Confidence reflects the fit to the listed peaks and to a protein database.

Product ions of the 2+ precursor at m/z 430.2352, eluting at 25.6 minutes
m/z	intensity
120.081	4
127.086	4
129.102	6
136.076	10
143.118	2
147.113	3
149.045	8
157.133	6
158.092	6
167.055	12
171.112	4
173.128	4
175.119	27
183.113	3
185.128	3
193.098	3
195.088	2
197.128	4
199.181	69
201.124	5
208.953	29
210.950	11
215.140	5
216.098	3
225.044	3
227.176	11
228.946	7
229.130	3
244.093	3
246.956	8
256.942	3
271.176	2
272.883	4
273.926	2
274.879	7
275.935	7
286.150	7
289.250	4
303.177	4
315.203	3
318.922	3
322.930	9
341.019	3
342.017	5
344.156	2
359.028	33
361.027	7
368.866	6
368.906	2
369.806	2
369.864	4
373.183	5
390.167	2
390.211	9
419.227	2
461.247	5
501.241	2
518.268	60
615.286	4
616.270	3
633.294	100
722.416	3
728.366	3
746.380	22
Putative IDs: {"LLDGASGAR": 0.99}
Modified residues: none | Elemental formula: C35H62N12O13 | Theoretical neutral mass: 858.4559 Da | Mass error: -0.1 ppm | Matched intensity: 57% | Backbone bonds with an ion: 7 of 8 | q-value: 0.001 | Stretches of unproven order: G7-A8
Assignments:
  158.092 y1-NH3
  175.119 y1
  199.181 a2
  216.098 internal GAS
  227.176 b2
  229.130 y2-NH3
  244.093 internal DGA
  286.150 y3-NH3
  303.177 y3
  373.183 y4-NH3
  390.211 y4
  461.247 y5
  501.241 y6-NH3
  518.268 y6
  615.286 y7-H2O
  616.270 y7-NH3
  633.294 y7
  728.366 y8-H2O
  746.380 y8

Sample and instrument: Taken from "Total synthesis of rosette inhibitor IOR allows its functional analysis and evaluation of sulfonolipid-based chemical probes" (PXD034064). Protease: trypsin.